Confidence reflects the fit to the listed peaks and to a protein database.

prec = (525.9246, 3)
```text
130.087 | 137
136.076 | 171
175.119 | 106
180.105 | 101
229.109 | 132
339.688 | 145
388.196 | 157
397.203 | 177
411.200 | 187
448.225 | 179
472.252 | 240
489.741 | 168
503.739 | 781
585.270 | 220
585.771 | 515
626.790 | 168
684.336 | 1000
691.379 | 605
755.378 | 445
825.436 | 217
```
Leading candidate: DSLRPDHGQYM[Oxidation]IK (good, 90%)
Molecular formula: C67H106N20O22S
Mass error: +0.5 ppm
Intensity explained: 65%
Source protein: Titin (Ttn, A2ASS6)
Residues: 16559-16571
Measured neutral mass: 1574.752 Da
Fragment assignments: y1-NH3+ 130.087, immonium Y 136.076, b7++ 411.200, b4+ 472.252, b9++ 503.739, b10++ 585.270, b6+ 684.336, y6-CH4SO+ 691.379, y6+ 755.378

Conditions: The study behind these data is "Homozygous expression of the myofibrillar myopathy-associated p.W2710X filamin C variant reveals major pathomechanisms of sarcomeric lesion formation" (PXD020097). Taxon: Mus musculus. Experimental condition: material: soleus muscle fiber sarcoplasm, laser-microdissected; extract: tryptic digest. Proteins were subjected to digestion with trypsin. MS used: Q Exactive.